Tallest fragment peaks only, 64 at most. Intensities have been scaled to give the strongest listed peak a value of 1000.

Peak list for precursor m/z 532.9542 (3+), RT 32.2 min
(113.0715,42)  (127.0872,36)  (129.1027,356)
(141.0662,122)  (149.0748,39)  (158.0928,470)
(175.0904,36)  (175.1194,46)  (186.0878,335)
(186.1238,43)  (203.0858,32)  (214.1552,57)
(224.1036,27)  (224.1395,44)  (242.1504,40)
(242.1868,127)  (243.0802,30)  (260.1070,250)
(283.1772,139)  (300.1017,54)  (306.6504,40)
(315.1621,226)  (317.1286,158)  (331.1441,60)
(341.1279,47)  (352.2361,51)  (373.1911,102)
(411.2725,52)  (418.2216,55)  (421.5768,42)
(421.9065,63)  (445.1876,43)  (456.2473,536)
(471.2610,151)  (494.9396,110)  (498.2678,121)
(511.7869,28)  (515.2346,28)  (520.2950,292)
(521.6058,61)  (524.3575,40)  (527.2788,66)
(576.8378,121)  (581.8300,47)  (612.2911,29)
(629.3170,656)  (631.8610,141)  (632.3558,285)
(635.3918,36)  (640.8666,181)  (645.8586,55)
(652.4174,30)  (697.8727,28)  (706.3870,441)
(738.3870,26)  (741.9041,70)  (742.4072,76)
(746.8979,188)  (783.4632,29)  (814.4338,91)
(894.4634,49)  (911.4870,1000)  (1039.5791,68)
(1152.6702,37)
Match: NAMQLKPGKPNGWR, very high
Elemental formula: C70H113N23O18S
Calculated mass: 1595.8355 Da
Mass error: +3.3 ppm
Matched intensity: 80%
Protein match: ADP-ribosylhydrolase ARH1 (ADPRH, P54922)
Residues: 106-119
Species: Homo sapiens
Residues whose order the peaks leave open: G8-K9, P10-N11, G12-W13
Ions assigned:
(113.0715,42)[n/a]  (127.0872,36)[n/a]  (129.1027,356)[n/a]
(141.0662,122)[n/a]  (149.0748,39)[n/a]  (158.0928,470)[a2]
(175.0904,36)[internal AM-CO]  (175.1194,46)[y1]  (186.0878,335)[b2]
(186.1238,43)[internal GK]  (203.0858,32)[internal AM]  (214.1552,57)[internal QL-CO]
(224.1036,27)[n/a]  (224.1395,44)[n/a]  (242.1504,40)[internal QL]
(242.1868,127)[internal LK]  (243.0802,30)[n/a]  (260.1070,250)[internal MQ]
(283.1772,139)[internal KPG]  (300.1017,54)[b3-NH3]  (306.6504,40)[y5-NH3 2+]
(315.1621,226)[y5 2+]  (317.1286,158)[b3]  (331.1441,60)[internal AMQ]
(341.1279,47)[n/a]  (352.2361,51)[n/a]  (373.1911,102)[internal MQL]
(411.2725,52)[internal KPGK]  (418.2216,55)[y3]  (421.5768,42)[n/a]
(421.9065,63)[n/a]  (445.1876,43)[b4]  (456.2473,536)[y8 2+]
(471.2610,151)[y12 3+]  (494.9396,110)[y13 3+]  (498.2678,121)[n/a]
(511.7869,28)[y9-NH3 2+]  (515.2346,28)[y4-NH3]  (520.2950,292)[y9 2+]
(521.6058,61)[n/a]  (524.3575,40)[n/a]  (527.2788,66)[p-NH3 3+]
(576.8378,121)[y10 2+]  (581.8300,47)[n/a]  (612.2911,29)[y5-NH3]
(629.3170,656)[y5]  (631.8610,141)[n/a]  (632.3558,285)[y11-NH3 2+]
(635.3918,36)[n/a]  (640.8666,181)[y11 2+]  (645.8586,55)[n/a]
(652.4174,30)[n/a]  (697.8727,28)[y12-NH3 2+]  (706.3870,441)[y12 2+]
(738.3870,26)[n/a]  (741.9041,70)[y13 2+]  (742.4072,76)[y13 2+ M+1]
(746.8979,188)[n/a]  (783.4632,29)[n/a]  (814.4338,91)[y7]
(894.4634,49)[y8-NH3]  (911.4870,1000)[y8]  (1039.5791,68)[y9]
(1152.6702,37)[y10]

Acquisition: The sample comes from Homo sapiens. These are HCD spectra.